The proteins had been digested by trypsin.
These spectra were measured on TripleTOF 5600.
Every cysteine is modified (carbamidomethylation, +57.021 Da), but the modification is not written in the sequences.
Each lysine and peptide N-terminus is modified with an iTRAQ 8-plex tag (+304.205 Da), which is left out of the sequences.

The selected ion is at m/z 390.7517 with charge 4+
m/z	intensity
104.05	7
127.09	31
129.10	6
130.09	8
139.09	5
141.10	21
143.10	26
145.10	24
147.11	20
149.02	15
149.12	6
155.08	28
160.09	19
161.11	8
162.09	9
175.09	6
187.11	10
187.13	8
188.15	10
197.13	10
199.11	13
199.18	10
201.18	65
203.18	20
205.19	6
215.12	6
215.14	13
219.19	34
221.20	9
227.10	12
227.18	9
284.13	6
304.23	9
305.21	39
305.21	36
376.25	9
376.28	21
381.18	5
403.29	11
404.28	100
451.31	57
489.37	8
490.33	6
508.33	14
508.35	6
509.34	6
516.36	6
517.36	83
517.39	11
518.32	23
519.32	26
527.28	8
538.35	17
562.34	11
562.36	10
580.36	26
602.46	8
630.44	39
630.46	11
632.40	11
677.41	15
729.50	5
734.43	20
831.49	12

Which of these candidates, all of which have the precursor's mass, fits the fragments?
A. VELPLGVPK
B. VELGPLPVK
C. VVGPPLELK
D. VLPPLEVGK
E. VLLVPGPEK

The peptide is VLLVPGPEK (E). b and y ions with a match: 2 for A, 2 for B, 2 for C, 3 for D and 9 for E.

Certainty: 99%
Fragment matches: 305.21 (cleaved tag), 376.28 (a1), 404.28 (b1), 451.31 (y1), 489.37 (a2), 517.36 (b2), 562.36 (y2-H2O), 580.36 (y2), 602.46 (a3), 630.44 (b3), 677.41 (y3), 729.50 (b4), 734.43 (y4), 831.49 (y5)